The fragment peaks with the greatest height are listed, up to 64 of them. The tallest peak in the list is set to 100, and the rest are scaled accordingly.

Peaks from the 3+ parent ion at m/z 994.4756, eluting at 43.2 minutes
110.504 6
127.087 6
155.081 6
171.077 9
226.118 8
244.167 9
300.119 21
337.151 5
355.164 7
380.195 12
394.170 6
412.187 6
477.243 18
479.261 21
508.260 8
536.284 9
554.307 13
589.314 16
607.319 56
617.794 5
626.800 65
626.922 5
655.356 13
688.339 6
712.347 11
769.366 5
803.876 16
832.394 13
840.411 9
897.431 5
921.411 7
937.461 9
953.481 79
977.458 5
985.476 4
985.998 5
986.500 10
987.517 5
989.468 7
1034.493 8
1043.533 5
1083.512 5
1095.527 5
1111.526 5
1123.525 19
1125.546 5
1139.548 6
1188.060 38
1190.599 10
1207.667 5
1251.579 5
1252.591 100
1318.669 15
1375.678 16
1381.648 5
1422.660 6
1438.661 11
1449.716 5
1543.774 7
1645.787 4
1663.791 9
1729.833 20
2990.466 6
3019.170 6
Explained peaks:
- y6, 554.307
- y7, 655.356
- y10, 953.481
- y10++, 477.243
- y12, 1139.548
- y13, 1252.591
- y13++, 626.800
- y14, 1381.648
- y15, 1438.661
- y17++, 803.876
- y18, 1663.791
- y18++, 832.394
- y25++, 1188.060
- b2, 155.081
- b5, 380.195
- b6, 479.261
- b7, 536.284
- b8, 607.319
- b12, 986.500
- b13, 1043.533
- b14, 1190.599
- b15, 1318.669
- b16, 1375.678
- b18, 1543.774
- b20, 1729.833
- y13-H2O++, 617.794
- y18-H2O, 1645.787
- y21-H2O++, 989.468
- b8-H2O, 589.314
- a2, 127.087
- int. P[Oxidation]G, 171.077
- int. PQ, 226.118
- int. GEP[Oxidation], 300.119
- int. PAGE, 355.164
Candidates:
- GPPGAVGAPGPQGFQGPAGEP[Oxidation]GEP[Oxidation]GQTGPAGPR [more likely than not]
Neutral mass: 2980.405 Da

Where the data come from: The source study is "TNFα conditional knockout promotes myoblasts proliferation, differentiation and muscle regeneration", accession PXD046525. The sample under study is from Mus musculus. Conditions of this sample: material: primary myoblasts; genotype: floxed control (Tnf flox); time: 2 days differentiation; extract: nuclear protein fraction. The sample was digested using trypsin. Instrument and fragmentation method: Orbitrap Exploris 480, HCD.